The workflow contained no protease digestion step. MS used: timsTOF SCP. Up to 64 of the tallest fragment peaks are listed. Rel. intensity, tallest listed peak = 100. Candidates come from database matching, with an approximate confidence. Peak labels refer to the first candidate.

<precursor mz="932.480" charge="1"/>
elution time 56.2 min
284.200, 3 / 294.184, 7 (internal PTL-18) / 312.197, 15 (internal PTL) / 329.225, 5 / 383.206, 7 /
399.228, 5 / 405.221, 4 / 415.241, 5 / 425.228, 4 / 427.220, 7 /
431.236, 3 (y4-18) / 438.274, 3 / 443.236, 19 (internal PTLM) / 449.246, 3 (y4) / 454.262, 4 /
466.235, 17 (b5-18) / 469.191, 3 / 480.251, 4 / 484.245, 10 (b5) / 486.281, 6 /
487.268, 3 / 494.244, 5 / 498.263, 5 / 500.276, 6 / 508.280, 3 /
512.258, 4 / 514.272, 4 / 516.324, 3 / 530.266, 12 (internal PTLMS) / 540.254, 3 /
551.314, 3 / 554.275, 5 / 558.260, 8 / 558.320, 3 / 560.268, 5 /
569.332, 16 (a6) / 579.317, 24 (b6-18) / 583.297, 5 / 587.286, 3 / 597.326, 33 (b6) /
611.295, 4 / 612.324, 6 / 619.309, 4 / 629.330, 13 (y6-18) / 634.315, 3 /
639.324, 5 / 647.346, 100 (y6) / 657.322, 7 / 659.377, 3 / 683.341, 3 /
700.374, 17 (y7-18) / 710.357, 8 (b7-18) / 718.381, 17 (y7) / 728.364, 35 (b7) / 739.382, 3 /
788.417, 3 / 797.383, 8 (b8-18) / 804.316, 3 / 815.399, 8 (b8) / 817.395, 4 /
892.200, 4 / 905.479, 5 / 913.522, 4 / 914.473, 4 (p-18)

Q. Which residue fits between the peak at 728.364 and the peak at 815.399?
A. Observed difference: 87.035. Matching residue: serine (S). Residue mass: 87.032.

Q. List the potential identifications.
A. DVAPTLMSV
Posterior probability: 99%

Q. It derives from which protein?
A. Cadherin-1 (CDH1, P12830), residues 786 to 794.

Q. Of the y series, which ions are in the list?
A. y4, y6 and y7.